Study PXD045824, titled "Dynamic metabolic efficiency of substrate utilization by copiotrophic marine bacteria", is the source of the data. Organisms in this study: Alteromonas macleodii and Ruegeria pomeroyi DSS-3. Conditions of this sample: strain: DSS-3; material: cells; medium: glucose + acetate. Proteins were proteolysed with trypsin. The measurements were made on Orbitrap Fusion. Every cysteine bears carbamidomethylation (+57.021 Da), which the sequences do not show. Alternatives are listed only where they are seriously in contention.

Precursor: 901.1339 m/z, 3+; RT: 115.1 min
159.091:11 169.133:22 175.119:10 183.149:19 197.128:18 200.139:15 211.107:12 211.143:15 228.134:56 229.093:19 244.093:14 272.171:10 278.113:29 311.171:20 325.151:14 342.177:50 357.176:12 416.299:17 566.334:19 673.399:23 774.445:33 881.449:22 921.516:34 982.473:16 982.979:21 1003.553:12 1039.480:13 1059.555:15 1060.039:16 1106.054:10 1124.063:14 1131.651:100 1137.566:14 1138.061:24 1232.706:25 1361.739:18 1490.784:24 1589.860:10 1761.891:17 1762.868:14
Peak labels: y3 +LRK (416.299), y6 +GAE (673.399), y7 +T (774.445), y8 +F (921.516), y10 +PL (1131.651), y10 2+ (566.334), y11 +T (1232.706), y12 +E (1361.739), y13 +E (1490.784), y14 +V (1589.860), y16 +GD (1761.891), y16 2+ (881.449), y20 2+ (1124.063), b2 +IN (228.134), b3 +N (342.177), b2-NH3 (211.107), b3-NH3 (325.151), b16-H2O (1762.868), a2 (200.139), internal-PL-CO (183.149), internal-PL (211.143), internal-NN (229.093), internal-DQ (244.093), internal-NLE (357.176)
ID: INNLEDQLGDVEETPLFTGAELRK, high
Modifications: none; Formula: C117H189N31O42; Calculated mass: 2700.3606 Da; Precursor mass error: +7.1 ppm; Explained intensity: 69%; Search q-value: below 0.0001; Protein match: Glutamate synthase [NADPH] large chain (gltB, Q5LLZ6); Organism: Ruegeria pomeroyi; Observed mass: 2700.380 Da